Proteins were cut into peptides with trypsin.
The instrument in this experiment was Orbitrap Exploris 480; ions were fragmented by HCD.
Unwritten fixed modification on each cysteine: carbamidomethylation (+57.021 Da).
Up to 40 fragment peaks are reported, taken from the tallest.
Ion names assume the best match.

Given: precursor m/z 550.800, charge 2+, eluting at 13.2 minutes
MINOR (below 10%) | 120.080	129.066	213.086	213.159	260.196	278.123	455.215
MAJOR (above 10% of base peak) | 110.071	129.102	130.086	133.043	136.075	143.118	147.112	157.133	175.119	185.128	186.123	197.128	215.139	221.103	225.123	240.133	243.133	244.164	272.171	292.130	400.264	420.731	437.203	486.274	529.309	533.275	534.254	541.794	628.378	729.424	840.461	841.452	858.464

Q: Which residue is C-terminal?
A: The residue is lysine (K).

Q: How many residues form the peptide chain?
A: Peptide length = 9 residues.

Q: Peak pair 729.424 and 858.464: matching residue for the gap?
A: They sit 129.040 apart, and that matches glutamate (E) (residue mass 129.043).

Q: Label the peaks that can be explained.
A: 129.10: y1-H2O, 130.09: y1-NH3, 147.11: y1, 215.14: a2, 225.12: b2-H2O, 243.13: b2, 244.16: y2, 400.26: y3, 420.73: y7-H2O++, 455.22: b4-H2O, 486.27: y8++, 529.31: y4, 541.79: parent-H2O++, 628.38: y5, 729.42: y6, 840.46: y7-H2O, 841.45: y7-NH3, 858.46: y7

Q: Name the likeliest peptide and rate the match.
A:
1. ELETVERPK | 99%

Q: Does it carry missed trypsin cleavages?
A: None were missed.

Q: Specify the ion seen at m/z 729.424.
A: m/z 729.424, ion y6, the last 6 residues (TVERPK), charge 1+.

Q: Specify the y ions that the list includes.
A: y1, y2, y3, y4, y5, y6, y7 and y8.